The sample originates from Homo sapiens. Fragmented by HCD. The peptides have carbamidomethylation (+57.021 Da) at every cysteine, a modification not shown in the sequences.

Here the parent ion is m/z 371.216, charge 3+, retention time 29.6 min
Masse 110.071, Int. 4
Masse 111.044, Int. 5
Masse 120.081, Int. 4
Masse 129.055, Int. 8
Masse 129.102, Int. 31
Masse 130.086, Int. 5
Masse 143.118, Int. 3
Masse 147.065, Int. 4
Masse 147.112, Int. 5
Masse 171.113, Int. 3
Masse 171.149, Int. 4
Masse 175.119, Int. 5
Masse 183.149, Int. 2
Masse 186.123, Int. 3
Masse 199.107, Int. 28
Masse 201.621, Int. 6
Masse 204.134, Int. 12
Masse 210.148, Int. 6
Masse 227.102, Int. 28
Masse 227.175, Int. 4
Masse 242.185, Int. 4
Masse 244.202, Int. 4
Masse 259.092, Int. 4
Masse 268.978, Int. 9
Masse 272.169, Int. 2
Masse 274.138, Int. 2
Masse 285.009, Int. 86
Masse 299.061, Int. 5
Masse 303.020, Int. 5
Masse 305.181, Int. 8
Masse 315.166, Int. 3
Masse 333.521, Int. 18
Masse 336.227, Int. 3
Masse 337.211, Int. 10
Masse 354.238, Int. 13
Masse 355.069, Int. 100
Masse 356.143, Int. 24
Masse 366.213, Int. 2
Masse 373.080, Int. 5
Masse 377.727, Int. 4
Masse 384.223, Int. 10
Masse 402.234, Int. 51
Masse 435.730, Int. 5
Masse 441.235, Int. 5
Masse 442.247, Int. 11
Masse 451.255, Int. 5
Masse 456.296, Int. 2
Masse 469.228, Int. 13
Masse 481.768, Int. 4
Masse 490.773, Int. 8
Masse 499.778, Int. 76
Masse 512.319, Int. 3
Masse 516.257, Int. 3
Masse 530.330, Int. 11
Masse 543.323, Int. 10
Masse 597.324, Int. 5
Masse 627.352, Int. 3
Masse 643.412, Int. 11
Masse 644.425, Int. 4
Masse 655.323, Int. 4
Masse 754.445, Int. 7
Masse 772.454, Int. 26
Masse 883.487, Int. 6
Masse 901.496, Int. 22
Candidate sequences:
- IPEELKPTGK 99%
Modified residues: none | Monoisotopic mass: 1110.6285 Da | Bonds covered: 9 of 9 | Precursor neutral mass: 1110.626 Da | Residues the ladder does not order: none
Peak annotations: 129.102: y1-H2O, 130.086: y1-NH3, 147.112: y1, 183.149: a2, 186.123: y2-H2O, 201.621: y4²⁺, 204.134: y2, 305.181: y3, 333.521: y9³⁺, 356.143: PEE internal, 377.727: y7-H2O²⁺, 384.223: y4-H2O, 402.234: y4, 441.235: a4, 442.247: y8-H2O²⁺, 451.255: y8²⁺, 469.228: b4, 490.773: y9-H2O²⁺, 499.778: y9²⁺, 512.319: y5-H2O, 530.330: y5, 597.324: PEELK internal, 643.412: y6, 754.445: y7-H2O, 772.454: y7, 883.487: y8-H2O, 901.496: y8